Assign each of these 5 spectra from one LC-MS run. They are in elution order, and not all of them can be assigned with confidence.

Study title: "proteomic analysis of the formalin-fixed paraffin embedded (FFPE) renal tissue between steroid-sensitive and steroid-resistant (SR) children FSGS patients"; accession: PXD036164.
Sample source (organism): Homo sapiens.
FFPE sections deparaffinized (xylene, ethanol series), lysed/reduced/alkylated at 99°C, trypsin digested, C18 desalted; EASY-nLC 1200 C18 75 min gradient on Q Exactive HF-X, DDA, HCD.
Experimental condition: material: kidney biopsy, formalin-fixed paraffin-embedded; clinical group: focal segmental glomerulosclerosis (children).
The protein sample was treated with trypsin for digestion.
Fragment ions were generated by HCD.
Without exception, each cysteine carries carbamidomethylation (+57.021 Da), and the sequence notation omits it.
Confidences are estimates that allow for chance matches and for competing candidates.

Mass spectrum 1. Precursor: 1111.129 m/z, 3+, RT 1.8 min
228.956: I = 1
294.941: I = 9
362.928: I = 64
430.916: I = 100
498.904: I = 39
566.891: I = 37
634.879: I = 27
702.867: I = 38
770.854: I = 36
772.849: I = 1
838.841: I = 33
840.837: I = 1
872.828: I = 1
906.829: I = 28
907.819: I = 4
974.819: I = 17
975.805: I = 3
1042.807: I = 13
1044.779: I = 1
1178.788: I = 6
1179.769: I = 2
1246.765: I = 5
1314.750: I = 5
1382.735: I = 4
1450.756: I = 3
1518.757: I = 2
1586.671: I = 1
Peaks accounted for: no assignments
Candidate: unknown

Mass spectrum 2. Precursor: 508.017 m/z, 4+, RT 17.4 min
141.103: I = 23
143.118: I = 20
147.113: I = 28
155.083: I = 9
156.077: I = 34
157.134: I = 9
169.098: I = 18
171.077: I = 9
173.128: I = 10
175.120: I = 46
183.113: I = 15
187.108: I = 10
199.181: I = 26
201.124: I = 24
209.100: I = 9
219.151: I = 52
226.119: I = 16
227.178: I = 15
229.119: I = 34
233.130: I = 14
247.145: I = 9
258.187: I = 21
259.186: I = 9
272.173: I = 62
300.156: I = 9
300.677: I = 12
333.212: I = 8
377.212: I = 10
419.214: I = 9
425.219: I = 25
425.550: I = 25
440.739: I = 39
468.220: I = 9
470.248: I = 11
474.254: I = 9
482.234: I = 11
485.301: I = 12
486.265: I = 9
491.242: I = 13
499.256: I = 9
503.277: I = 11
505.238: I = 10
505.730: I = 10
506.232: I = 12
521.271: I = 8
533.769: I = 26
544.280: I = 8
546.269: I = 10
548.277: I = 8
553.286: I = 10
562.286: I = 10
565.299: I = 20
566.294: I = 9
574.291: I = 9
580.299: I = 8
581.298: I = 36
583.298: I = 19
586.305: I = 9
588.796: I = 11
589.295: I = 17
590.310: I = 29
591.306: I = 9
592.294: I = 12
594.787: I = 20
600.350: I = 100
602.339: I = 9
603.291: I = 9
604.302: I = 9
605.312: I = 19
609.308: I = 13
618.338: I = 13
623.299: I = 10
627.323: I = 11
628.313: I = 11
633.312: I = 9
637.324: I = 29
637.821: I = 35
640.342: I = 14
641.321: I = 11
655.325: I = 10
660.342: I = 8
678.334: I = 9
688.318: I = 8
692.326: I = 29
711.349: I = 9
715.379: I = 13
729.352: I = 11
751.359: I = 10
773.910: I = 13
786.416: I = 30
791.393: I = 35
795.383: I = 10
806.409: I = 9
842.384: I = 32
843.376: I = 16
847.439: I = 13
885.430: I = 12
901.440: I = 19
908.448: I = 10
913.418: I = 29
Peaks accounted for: 175.120 = y1; 272.173 = y2; 440.739 = y7²⁺; 533.769 = y9²⁺; 590.310 = y10²⁺; 583.298 = y15³⁺; 751.359 = b7; 609.308 = y5-H2O; 901.440 = y16-NH3²⁺; 586.305 = b6-H2O; 566.294 = b11-H2O²⁺; 806.409 = b15-NH3²⁺
Candidate: LPAHGQM[+15.9949]VLGEPRPEEPR
Probability: 0.70
Next best: another sequence or form [0.30]

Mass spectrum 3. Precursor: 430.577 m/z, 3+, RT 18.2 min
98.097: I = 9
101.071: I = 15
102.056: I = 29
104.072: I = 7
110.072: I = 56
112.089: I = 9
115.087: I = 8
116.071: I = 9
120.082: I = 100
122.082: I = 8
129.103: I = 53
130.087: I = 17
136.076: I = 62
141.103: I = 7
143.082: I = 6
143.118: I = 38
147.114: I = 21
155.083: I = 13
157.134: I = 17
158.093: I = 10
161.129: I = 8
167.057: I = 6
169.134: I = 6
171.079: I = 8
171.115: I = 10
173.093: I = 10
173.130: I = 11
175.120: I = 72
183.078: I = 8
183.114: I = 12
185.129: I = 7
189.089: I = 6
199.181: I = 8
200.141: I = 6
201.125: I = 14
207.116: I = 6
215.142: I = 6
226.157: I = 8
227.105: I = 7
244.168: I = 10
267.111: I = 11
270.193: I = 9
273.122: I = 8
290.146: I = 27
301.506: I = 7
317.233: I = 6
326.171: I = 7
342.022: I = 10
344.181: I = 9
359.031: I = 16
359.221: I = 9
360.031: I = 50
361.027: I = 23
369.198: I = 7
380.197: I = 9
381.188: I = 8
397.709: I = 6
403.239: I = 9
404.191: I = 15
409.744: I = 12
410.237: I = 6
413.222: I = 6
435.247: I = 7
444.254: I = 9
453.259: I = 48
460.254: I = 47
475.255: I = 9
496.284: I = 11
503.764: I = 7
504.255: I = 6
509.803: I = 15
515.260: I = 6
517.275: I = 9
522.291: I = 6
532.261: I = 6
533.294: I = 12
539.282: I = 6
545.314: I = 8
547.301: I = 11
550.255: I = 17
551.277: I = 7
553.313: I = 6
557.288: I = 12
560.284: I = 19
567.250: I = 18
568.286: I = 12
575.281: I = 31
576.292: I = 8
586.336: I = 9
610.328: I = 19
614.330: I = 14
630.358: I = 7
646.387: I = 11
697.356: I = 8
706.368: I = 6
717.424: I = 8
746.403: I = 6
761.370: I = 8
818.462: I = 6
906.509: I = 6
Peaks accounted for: no assignments
Candidate: no confident match

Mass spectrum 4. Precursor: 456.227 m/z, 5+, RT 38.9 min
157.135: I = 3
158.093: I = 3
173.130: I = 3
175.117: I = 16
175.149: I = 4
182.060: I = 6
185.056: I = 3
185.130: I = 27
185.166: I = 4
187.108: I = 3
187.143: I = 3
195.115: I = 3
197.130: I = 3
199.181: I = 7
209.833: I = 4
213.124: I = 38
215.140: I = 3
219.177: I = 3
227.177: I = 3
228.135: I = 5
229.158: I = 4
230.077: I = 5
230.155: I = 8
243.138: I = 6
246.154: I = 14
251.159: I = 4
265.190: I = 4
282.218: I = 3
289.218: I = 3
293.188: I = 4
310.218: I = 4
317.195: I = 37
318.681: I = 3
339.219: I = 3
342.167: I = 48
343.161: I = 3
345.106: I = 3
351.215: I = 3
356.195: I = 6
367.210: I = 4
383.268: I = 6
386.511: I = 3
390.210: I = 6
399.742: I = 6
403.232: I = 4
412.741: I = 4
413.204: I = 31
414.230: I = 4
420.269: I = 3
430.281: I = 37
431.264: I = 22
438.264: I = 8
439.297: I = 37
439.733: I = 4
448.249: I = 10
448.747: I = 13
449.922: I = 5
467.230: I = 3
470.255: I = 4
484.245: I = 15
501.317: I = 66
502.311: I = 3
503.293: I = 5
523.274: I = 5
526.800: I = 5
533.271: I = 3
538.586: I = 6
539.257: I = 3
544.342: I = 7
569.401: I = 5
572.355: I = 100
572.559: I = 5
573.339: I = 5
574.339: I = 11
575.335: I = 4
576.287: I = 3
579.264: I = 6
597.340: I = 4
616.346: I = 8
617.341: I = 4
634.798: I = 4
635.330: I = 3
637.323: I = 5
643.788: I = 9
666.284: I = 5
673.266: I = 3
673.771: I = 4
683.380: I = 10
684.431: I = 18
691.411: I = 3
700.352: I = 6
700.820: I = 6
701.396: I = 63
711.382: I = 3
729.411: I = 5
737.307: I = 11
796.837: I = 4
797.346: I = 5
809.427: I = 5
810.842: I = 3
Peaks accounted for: no assignments
Candidate: no confident match

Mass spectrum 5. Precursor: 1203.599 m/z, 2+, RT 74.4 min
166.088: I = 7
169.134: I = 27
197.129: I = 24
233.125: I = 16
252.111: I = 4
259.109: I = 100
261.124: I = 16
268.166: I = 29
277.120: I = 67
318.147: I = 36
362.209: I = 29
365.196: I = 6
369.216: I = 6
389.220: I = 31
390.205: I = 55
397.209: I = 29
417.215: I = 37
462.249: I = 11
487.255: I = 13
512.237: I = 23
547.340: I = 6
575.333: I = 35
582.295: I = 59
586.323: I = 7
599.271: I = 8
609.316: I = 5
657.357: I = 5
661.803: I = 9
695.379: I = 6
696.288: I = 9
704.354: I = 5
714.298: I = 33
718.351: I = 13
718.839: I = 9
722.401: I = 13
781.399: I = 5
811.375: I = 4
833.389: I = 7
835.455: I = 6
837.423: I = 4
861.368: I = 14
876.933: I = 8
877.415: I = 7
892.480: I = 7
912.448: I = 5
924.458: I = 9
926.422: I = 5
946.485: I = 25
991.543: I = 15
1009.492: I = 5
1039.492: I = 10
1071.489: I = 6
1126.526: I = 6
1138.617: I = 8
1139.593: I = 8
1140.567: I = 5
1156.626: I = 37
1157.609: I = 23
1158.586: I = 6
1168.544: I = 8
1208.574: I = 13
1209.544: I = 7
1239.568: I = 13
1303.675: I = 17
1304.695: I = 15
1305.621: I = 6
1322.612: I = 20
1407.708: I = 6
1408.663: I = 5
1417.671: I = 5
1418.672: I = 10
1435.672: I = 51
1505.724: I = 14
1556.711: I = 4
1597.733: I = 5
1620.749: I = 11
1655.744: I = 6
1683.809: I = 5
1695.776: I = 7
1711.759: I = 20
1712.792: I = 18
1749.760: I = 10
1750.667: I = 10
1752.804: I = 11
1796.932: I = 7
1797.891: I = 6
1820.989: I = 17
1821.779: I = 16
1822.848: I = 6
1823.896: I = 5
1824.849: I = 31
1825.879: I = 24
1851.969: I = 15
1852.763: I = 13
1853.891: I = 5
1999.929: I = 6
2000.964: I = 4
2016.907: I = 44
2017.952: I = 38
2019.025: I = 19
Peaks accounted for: no assignments
Candidate: no peptide assigned